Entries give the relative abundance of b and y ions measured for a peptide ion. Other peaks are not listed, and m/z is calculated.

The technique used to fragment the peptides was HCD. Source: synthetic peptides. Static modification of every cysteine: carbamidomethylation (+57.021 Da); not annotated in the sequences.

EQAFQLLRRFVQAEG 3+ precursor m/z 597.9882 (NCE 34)
205.0819	19	y2
258.1085	54	b2
276.1190	13	y3
329.1456	15	b3
538.3040	24	y9(2+)
594.8460	110	y10(2+)
658.8753	157	y11(2+)
694.8935	59	b11(2+)
732.4095	318	y12(2+)
758.9228	92	b12(2+)
767.9281	999	y13(2+)
794.4413	24	b13(2+)
806.4155	15	y7
831.9573	68	y14(2+)

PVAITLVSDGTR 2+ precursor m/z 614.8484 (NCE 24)
175.1190	118	y1
197.1284	759	b2
268.1656	829	b3
333.1881	170	y3
381.2496	569	b4
448.2150	135	y4
482.2973	225	b5
535.2471	432	y5
595.3813	246	b6
634.3155	562	y6
747.3995	431	y7
848.4472	999	y8
961.5313	265	y9
1032.5684	839	y10
1131.6368	67	y11

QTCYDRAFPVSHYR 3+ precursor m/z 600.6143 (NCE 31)
175.1190	167	y1
230.1135	59	b2
238.1242	37	y3(2+)
281.6403	61	y4(2+)
338.1823	64	y2
379.7008	495	y6(2+)
390.1442	13	b3
448.1900	23	b7(2+)
453.2350	50	y7(2+)
475.2412	131	y3
521.7242	22	b8(2+)
562.2732	675	y4
566.8041	192	y9(2+)
570.2505	20	b9(2+)
624.3176	140	y10(2+)
661.3416	298	y5
705.8493	304	y11(2+)
758.3944	999	y6
785.8646	829	y12(2+)
813.3619	31	b13(2+)
836.3884	348	y13(2+)
895.3727	28	b7
905.4628	50	y7
976.4999	36	y8
1042.4410	62	b8

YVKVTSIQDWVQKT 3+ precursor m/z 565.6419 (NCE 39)
120.0655	180	y1
248.1605	999	y2
263.1390	300	b2
331.1870	22	y5(2+)
376.2191	387	y3
391.2340	132	b3
460.2660	52	b8(2+)
475.2875	330	y4
490.3024	344	b4
591.3501	144	b5
661.3668	225	y5
678.3821	386	b6
776.3937	179	y6
791.4662	98	b7
904.4523	66	y7
1017.5364	28	y8
1034.5516	102	b9

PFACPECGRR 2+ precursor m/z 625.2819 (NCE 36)
175.1190	784	y1
245.1284	999	b2
316.1656	552	b3
387.6874	135	y6(2+)
388.2415	85	y3
467.7027	90	y7(2+)
476.1962	123	b4
503.2213	403	y8(2+)
576.7555	380	y9(2+)
774.3676	314	y6
1005.4353	149	y8

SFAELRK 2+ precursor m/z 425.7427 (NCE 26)
147.1128	24	y1
235.1077	318	b2
273.1739	5	y4(2+)
303.2139	24	y2
306.1448	61	b3
308.6925	152	y5(2+)
352.6899	4	b6(2+)
382.2267	215	y6(2+)
416.2980	176	y3
435.1874	13	b4
545.3406	219	y4
548.2715	2	b5
616.3777	999	y5
704.3726	23	b6
763.4461	23	y6

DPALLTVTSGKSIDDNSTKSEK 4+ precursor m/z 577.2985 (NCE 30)
147.1128	634	y1
213.0870	284	b2
276.1554	120	y2
284.1241	380	b3
340.1847	115	y6(2+)
363.1874	250	y3
397.2061	287	y7(2+)
397.2082	287	b4
491.2824	195	y4
532.9286	149	y15(3+)
568.7751	184	y10(2+)
592.3301	238	y5
599.6339	267	y17(3+)
612.2911	229	y11(2+)
637.3286	186	y18(3+)
676.3386	136	y12(2+)
704.8494	183	y13(2+)
748.3654	404	y14(2+)
793.4050	183	y7
798.8892	999	y15(2+)
848.4234	473	y16(2+)
898.9473	828	y17(2+)
908.4319	255	y8
908.4521	255	b18(2+)
955.4893	418	y18(2+)
1023.4589	142	y9

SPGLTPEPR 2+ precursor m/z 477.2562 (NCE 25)
175.1190	14	y1
185.0921	253	b2
242.1135	315	b3
249.6372	26	y4(2+)
272.1717	437	y2
300.1610	47	y5(2+)
355.1976	271	b4
385.2138	9	y7(2+)
401.2143	20	y3
433.7402	748	y8(2+)
456.2453	273	b5
498.2671	999	y4
553.2980	5	b6
599.3148	917	y5
682.3406	105	b7
712.3988	146	y6
769.4203	640	y7
866.4730	18	y8

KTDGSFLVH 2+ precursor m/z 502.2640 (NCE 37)
156.0768	999	y1
230.1499	21	b2
255.1452	223	y2
330.1792	8	y6(2+)
345.1768	19	b3
368.2292	41	y3
402.1983	7	b4
489.2303	19	b5
515.2977	17	y4
602.3297	9	y5
636.2988	56	b6
659.3511	34	y6
749.3828	48	b7
774.3781	43	y7
848.4512	12	b8
875.4258	46	y8

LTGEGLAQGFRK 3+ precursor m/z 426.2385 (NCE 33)
147.1128	509	y1
215.1390	290	b2
254.1555	81	y4(2+)
303.2139	93	y2
353.7034	129	y6(2+)
438.7561	302	y8(2+)
503.2774	98	y9(2+)
507.3038	647	y4
531.7881	440	y10(2+)
582.3120	375	y11(2+)
635.3624	507	y5
706.3995	999	y6
819.4835	105	y7
876.5050	387	y8

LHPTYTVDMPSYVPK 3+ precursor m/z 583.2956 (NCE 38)
147.1128	260	y1
244.1656	999	y2
251.1503	660	b2
343.2340	85	y3
345.6947	224	y6(2+)
348.2030	34	b3
449.2507	75	b4
506.2973	27	y4
593.3293	161	y5
612.3140	116	b5
690.3821	445	y6
713.3617	164	b6
812.4301	29	b7
821.4226	26	y7
927.4570	160	b8
936.4495	24	y8

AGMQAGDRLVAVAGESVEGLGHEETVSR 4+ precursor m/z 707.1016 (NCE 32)
129.0659	107	b2
175.1190	328	y1
260.1064	129	b3
262.1510	96	y2
388.1649	83	b4
394.1794	89	b8(2+)
429.2092	54	y7(2+)
450.7214	131	b9(2+)
457.7200	71	y8(2+)
459.2020	69	b5
462.2671	54	y4
500.2556	108	b10(2+)
510.2461	92	y14(3+)
514.2620	38	y9(2+)
535.7742	228	b11(2+)
542.7727	225	y10(2+)
585.3084	828	b12(2+)
591.3097	119	y5
607.2940	168	y11(2+)
656.8282	135	y12(2+)
680.3516	60	y20(3+)
700.3442	296	y13(2+)
720.3522	165	y6
764.8655	86	y14(2+)
789.7348	204	y23(3+)
793.3763	397	y15(2+)
813.4139	205	y24(3+)
828.8948	444	y16(2+)
856.1000	126	y25(3+)
857.4112	191	y7
871.4305	64	b18(2+)
900.4356	132	b9
913.9476	106	y18(2+)
914.4326	416	y8
956.4833	999	b20(2+)
999.5040	107	b10
1070.5411	168	b11
1084.5382	178	y10
1213.5808	120	y11

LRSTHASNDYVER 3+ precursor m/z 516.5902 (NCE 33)
175.1190	471	y1
298.1692	999	b5(2+)
333.6877	470	b6(2+)
377.2037	279	b7(2+)
403.2299	117	y3
434.2252	141	b8(2+)
458.2722	105	b4
477.2198	78	y8(2+)
491.7387	352	b9(2+)
566.2933	304	y4
573.2703	190	b10(2+)
595.3311	371	b5
639.7891	118	y11(2+)
681.3203	372	y5
795.3632	314	y6
882.3952	547	y7
953.4323	155	y8

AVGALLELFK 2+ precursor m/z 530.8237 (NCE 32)
147.1128	78	y1
171.1128	293	b2
228.1343	140	b3
294.1812	85	y2
299.1714	39	b4
407.2653	118	y3
536.3079	116	y4
649.3920	161	y5
762.4760	172	y6
833.5131	54	y7
890.5346	999	y8